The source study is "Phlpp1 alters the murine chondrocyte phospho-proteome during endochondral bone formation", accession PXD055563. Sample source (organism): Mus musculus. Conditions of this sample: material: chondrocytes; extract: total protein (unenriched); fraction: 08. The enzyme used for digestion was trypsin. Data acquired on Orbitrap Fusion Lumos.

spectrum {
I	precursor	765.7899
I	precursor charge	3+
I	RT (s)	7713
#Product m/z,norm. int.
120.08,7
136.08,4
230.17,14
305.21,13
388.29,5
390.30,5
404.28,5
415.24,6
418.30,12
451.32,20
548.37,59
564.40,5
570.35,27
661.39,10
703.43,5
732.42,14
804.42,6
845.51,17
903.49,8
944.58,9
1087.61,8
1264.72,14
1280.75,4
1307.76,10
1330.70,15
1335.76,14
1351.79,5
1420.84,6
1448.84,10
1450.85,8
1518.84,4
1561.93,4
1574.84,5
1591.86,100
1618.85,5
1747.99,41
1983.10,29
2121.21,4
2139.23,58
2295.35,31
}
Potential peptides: none found